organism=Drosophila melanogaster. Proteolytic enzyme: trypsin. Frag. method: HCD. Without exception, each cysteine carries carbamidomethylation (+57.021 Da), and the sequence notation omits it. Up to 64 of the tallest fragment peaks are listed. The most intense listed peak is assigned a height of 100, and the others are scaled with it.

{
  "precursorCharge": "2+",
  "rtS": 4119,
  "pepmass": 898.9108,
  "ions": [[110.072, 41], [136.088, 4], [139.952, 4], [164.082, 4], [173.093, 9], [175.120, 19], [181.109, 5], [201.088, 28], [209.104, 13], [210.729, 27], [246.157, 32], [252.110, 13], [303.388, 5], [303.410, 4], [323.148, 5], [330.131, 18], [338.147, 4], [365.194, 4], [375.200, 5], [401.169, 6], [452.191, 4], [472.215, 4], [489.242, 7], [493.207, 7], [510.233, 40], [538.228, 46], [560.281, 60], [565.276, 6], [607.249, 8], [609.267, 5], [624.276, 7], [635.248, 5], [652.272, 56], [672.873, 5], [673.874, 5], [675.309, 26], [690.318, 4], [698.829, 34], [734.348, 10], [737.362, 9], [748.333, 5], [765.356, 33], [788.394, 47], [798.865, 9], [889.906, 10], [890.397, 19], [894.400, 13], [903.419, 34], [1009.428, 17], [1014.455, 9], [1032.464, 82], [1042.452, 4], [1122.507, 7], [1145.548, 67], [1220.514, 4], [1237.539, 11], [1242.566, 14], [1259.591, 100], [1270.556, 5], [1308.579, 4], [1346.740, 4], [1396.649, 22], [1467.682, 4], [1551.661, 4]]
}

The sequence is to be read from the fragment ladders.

Charge 2+ and m/z 898.9108 put the neutral mass of the precursor at 1795.807 Da.

y series, C-terminal end first, starting from the mass of water plus a proton (19.018):
y1 175.120: +156.102 = R
y2 246.157: +71.037 = A
y3 375.200: +129.043 = E
y4 489.242: +114.042 = N
y5 560.281: +71.039 = A
y6 675.309: +115.028 = D
y7 788.394: +113.085 = L/I
y8 903.419: +115.025 = D
y9 1032.464: +129.045 = E
y10 1145.548: +113.084 = L/I
y11 1259.591: +114.043 = N
y12 1396.649: +137.058 = H
y13 1467.682: +71.033 = A
Going from the last y ion to the whole peptide (MH+): 329.13 = residues left unassigned

b series, N-terminal end first, starting from the mass of a proton (1.007):
b2 201.088: +200.081 = a gap that could be A + E
b3 330.131: +129.043 = E
b4 401.169: +71.038 = A
b5 538.228: +137.059 = H
b6 652.272: +114.044 = N
b7 765.356: +113.084 = L/I
b8 894.400: +129.044 = E
b9 1009.428: +115.028 = D
b10 1122.507: +113.079 = L/I
b11 1237.539: +115.032 = D
b12 1308.579: +71.040 = A
b14 1551.661: +243.082 = a gap that could be D + Q, or E + N, or G + W
Subtracting water and the last b ion from MH+: 227.14 = a gap that could be A + R, or L/I + N, or Q + V

Together the steps give (200.081 Da)EAHNLEDLDANEAR, with each open stretch written as its mass. Leu and Ile weigh the same, so both are written L.

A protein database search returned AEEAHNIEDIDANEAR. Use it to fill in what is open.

AE weighs 200.080, for the gap of 200.081.
The peptide's calculated mass is 1795.797 Da.

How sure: 99%
Fragment assignments: 110.072 (Imm-H), 173.093 (a2), 175.120 (y1), 181.109 (int(AH-CO)), 201.088 (b2), 209.104 (int(AH)), 246.157 (y2), 252.110 (int(HN)), 323.148 (int(AHN)), 330.131 (b3), 338.147 (int(EAH)), 365.194 (int(HNI)), 375.200 (y3), 401.169 (b4), 452.191 (int(EAHN)), 472.215 (y4-NH3), 489.242 (y4), 510.233 (a5), 538.228 (b5), 560.281 (y5), 624.276 (a6), 635.248 (b6-NH3), 652.272 (b6), 675.309 (y6), 690.318 (y12-NH3++), 698.829 (y12++), 734.348 (y13++), 737.362 (a7), 748.333 (b7-NH3), 765.356 (b7), 788.394 (y7), 798.865 (y14++), 889.906 (parent-H2O++), 890.397 (parent-NH3++), 894.400 (b8), 903.419 (y8), 1009.428 (b9), 1014.455 (y9-H2O), 1032.464 (y9), 1122.507 (b10), 1145.548 (y10), 1220.514 (b11-NH3), 1237.539 (b11), 1242.566 (y11-NH3), 1259.591 (y11), 1308.579 (b12), 1396.649 (y12), 1467.682 (y13), 1551.661 (b14)